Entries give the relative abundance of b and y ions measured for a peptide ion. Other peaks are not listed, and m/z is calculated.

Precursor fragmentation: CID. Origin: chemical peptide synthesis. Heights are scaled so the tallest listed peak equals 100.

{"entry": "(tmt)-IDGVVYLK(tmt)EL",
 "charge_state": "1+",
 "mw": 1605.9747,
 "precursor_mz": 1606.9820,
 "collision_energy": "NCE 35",
 "peaks": [[1149.708,100.0,"y8"],[876.503,45.0,"b6"],[713.440,43.0,"b5"],[1346.845,40.0,"b8"],[989.587,37.0,"b7"],[894.550,36.0,"y5"],[614.371,30.0,"b4"],[1475.887,30.0,"b9"],[618.402,26.0,"y3"],[731.486,23.0,"y4"],[993.618,20.0,"y6"],[1264.735,17.0,"y9"],[515.303,13.0,"b3"],[458.281,12.0,"b2"],[1092.687,2.0,"y7"]]}

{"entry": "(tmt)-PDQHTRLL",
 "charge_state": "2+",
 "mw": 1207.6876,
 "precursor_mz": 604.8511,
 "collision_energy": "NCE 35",
 "peaks": [[442.250,100.0,"b2"],[767.452,74.0,"y6"],[482.762,33.0,"b6++"],[539.304,24.0,"b7++"],[570.308,8.0,"b3"],[707.367,7.0,"b4"],[502.335,5.0,"y4"],[639.394,5.0,"y5"],[404.711,4.0,"b5++"],[354.187,3.0,"b4++"],[401.287,3.0,"y3"],[808.415,3.0,"b5"],[882.479,2.0,"y7"],[384.230,1.0,"y6++"]]}

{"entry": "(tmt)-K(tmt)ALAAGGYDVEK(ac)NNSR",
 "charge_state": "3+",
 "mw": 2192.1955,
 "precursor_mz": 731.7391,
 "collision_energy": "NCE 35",
 "peaks": [[653.382,100.0,"b9++"],[421.797,34.0,"b4++"],[888.453,30.0,"y7"],[514.337,28.0,"b7++"],[386.278,24.0,"b3++"],[702.916,24.0,"b10++"],[660.342,21.0,"y5"],[457.315,20.0,"b5++"],[767.438,19.0,"b11++"],[789.385,19.0,"y6"],[768.376,15.0,"y14++"],[1003.480,15.0,"y8"],[595.869,14.0,"b8++"],[852.490,13.0,"b12++"],[329.736,11.0,"b2++"],[909.512,9.0,"b13++"],[1280.587,9.0,"y11"],[485.826,8.0,"b6++"],[490.237,8.0,"y4"],[771.549,7.0,"b3"],[842.586,6.0,"b4"],[913.624,6.0,"b5"],[1351.624,6.0,"y12"],[294.218,5.0,"b1++"],[376.194,5.0,"y3"],[711.834,5.0,"y13++"],[1010.049,5.0,"b15++"],[1223.565,5.0,"y10"],[1422.661,5.0,"y13"],[587.428,4.0,"b1"],[640.797,4.0,"y11++"],[658.465,4.0,"b2"],[966.533,4.0,"b14++"],[1166.544,4.0,"y9"],[970.645,3.0,"b6"],[1027.666,3.0,"b7"],[1305.757,3.0,"b9"],[330.675,2.0,"y5++"],[583.775,2.0,"y9++"],[676.315,2.0,"y12++"],[502.244,1.0,"y8++"],[1190.730,1.0,"b8"],[1535.745,1.0,"y14"]]}

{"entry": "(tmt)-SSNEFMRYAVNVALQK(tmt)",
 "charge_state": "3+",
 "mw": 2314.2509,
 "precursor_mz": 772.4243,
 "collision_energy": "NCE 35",
 "peaks": [[1081.530,100.0,"b7"],[849.927,75.0,"b13++"],[688.456,59.0,"y4"],[970.499,49.0,"b15++"],[834.977,46.0,"y12++"],[814.409,45.0,"b12++"],[906.469,44.0,"b14++"],[376.276,43.0,"y1"],[617.418,40.0,"y3"],[1071.672,39.0,"y8"],[504.334,28.0,"y2"],[647.320,26.0,"b4"],[707.853,25.0,"b10++"],[901.567,24.0,"y6"],[1000.635,21.0,"y7"],[541.269,20.0,"b7++"],[658.319,20.0,"b9++"],[764.874,17.0,"b11++"],[794.388,17.0,"b5"],[1000.035,16.0,"y15++"],[956.519,14.0,"y14++"],[787.524,13.0,"y5"],[925.429,13.0,"b6"],[1234.736,9.0,"y9"],[899.498,8.0,"y13++"],[518.277,7.0,"b3"],[622.800,7.0,"b8++"],[695.922,7.0,"y10++"],[761.442,7.0,"y11++"],[317.202,4.0,"b1"],[1315.630,4.0,"b9"],[1414.699,4.0,"b10"],[404.234,3.0,"b2"],[500.821,3.0,"y7++"],[1811.931,3.0,"b14"],[344.731,2.0,"y4++"],[394.266,2.0,"y5++"],[536.340,2.0,"y8++"],[1390.837,2.0,"y10"],[1528.742,2.0,"b11"],[1627.810,2.0,"b12"],[1698.847,2.0,"b13"],[309.213,1.0,"y3++"],[451.287,1.0,"y6++"],[1244.593,1.0,"b8"]]}

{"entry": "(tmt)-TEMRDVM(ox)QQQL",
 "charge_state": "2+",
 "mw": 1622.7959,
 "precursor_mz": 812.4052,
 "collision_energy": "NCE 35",
 "peaks": [[747.402,100.0,"b4"],[862.429,42.0,"b5"],[460.260,20.0,"b2"],[682.829,20.0,"b9++"],[1164.550,14.0,"y9"],[961.497,12.0,"b6"],[762.381,10.0,"y6"],[1108.533,7.0,"b7"],[618.799,6.0,"b8++"],[1364.650,6.0,"b9"],[1236.591,5.0,"b8"],[331.218,4.0,"b1"],[431.718,3.0,"b5++"],[481.252,3.0,"b6++"],[591.301,3.0,"b3"],[663.313,3.0,"y5"],[1033.510,3.0,"y8"],[1293.593,3.0,"y10"],[388.219,2.0,"y3"],[516.278,2.0,"y4"],[554.770,2.0,"b7++"],[582.779,2.0,"y9++"],[260.160,1.0,"y2"]]}